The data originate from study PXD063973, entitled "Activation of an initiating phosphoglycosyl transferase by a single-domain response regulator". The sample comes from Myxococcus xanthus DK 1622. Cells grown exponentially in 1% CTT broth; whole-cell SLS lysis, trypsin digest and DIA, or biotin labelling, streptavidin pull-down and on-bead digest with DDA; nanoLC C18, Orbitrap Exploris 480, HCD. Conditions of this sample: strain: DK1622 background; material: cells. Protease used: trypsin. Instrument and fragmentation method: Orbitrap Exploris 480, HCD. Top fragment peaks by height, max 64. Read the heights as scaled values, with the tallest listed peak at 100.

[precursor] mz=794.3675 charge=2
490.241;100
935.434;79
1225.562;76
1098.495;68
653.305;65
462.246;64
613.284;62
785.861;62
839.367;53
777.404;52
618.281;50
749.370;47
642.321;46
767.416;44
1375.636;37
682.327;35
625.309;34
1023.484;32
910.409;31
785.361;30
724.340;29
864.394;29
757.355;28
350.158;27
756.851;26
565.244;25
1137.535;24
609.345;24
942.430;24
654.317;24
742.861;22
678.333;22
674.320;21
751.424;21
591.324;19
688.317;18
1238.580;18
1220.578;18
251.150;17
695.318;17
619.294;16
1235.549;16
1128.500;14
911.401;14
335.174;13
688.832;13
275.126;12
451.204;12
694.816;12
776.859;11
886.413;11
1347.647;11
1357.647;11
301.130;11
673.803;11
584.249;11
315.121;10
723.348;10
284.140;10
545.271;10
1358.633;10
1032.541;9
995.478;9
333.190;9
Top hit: [Gln->pyro-Glu]-QLQHYADALNTHHG 99%
Modifications: cyclisation to pyroglutamate on the N-terminus
Formula: C69H98N22O22
Calculated monoisotopic mass: 1586.7226 Da
Mass error: -1.4 ppm
Share of listed intensity explained: 61%
Backbone bonds with an ion: 11 of 13
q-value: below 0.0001
Organism: Myxococcus xanthus
Observed mass: 1586.720 Da
Stretches of unproven order: Q1-Q3
Matched peaks:
ion	m/z
b4	490.241
y9	935.434
y10	1098.495
b5	653.305
a4	462.246
p-NH3²⁺	785.861
b7	839.367
y11²⁺	618.281
y7	749.370
b12	1375.636
a5	625.309
b9	1023.484
b8	910.409
p-H2O²⁺	785.361
b6	724.340
y8	864.394
b13²⁺+i	757.355
y3	350.158
b13²⁺	756.851
y5	565.244
b10	1137.535
y6	678.333
b12²⁺	688.317
b11	1238.580
b11-H2O	1220.578
y11	1235.549
b3-H2O	335.174
HH internal	275.126
y4	451.204
a12	1347.647
HY internal	301.130
y12-NH3²⁺	673.803